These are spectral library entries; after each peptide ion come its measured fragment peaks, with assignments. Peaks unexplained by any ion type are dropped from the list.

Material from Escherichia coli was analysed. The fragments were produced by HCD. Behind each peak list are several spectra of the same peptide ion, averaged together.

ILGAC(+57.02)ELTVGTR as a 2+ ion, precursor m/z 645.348
133.043;12 (imm C(cam))
175.119;13 (y1)
199.180;88 (a2)
227.175;31 (b2)
242.150;6 (LGA internal)
284.197;29 (b3)
289.096;6 (GAC(+57.02) internal)
333.188;22 (y3)
371.229;3 (LTVG internal)
432.257;12 (y4)
533.304;24 (y5)
775.429;23 (y7)
935.460;33 (y8)
1006.495;11 (y9)
1063.520;100 (y10)
1176.602;6 (y11)
ID confidence: secure

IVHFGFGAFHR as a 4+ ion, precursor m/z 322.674
110.072;46 (imm H)
112.088;3 (imm R-17)
120.082;100 (imm F)
156.594;7 (y2^2)
157.109;2 (y1-18)
158.093;3 (y1-17)
175.120;27 (y1)
209.141;7 (VH-28 internal)
230.128;13 (y3^2)
237.136;22 (VH internal)
262.121;3 (GFG internal)
265.647;5 (y4^2)
294.159;7 (y5^2)
295.153;3 (y2-17)
312.180;24 (y2)
342.158;3 (HFG internal)
350.221;3 (b3)
359.181;14 (y9^3)
367.693;6 (y6^2)
384.206;4 (VHF internal)
396.204;5 (y7^2)
441.228;4 (VHFG internal)
459.249;25 (y3)
469.738;5 (y8^2)
530.286;7 (y4)
538.271;3 (y9^2)
587.308;22 (y5)
734.378;5 (y6)
791.400;10 (y7)
ID confidence: secure